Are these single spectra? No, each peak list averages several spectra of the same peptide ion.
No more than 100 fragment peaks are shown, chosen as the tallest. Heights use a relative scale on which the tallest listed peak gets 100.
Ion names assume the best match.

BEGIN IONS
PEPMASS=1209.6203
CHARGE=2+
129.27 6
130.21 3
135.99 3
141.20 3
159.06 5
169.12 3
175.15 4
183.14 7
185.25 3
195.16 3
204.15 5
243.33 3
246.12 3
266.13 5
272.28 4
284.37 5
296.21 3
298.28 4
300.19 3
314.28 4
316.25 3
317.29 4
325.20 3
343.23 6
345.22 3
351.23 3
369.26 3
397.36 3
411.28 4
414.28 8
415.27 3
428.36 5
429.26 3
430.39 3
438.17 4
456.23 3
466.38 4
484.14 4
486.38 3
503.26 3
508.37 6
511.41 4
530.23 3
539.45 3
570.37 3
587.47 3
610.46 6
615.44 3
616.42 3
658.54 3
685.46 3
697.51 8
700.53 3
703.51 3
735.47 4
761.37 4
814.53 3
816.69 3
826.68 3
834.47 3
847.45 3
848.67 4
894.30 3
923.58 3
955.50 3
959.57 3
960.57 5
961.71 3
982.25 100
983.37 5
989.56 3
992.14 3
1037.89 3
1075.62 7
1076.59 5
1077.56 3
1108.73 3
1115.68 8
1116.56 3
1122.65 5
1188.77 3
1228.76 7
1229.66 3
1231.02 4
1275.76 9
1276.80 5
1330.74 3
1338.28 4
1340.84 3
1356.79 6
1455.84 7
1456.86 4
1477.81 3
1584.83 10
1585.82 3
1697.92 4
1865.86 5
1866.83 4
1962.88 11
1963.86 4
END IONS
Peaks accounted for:
y3	317.29
y4	414.28
y6	610.46
y7	697.51
y8	826.68
y9	955.50
y10	1115.68
y11	1228.76
y12	1356.79
y13	1455.84
y14	1584.83
y15	1697.92
y18	1962.88
y18 2+	982.25
b4	343.23
b5	456.23
b9	834.47
y3-NH3	300.19
y4-NH3	397.36
b4-H2O	325.20
b5-H2O	438.17
b8-H2O	703.51
b9-H2O	816.69
a5	428.36
a13	1275.76
y4 13C	415.27
y10 13C	1116.56
y11 13C	1229.66
y13 13C	1456.86
y14 13C	1585.82
y18 13C	1963.86
Putative peptide: SSAPLPPAIEVQLC[Carbamidomethyl]EESPVPAAR
Chance of being right: 99%
Modifications: carbamidomethylation on C14 | Calculated mass: 2417.2261 Da | Explained intensity: 50% | Residues whose order the peaks leave open: S1-P4, P6-A8, P18-V19, A21-R23

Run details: The sample comes from Zea mays. For these spectra the fragmentation method was HCD. Fragment masses are of low resolution, good to about 0.5 m/z.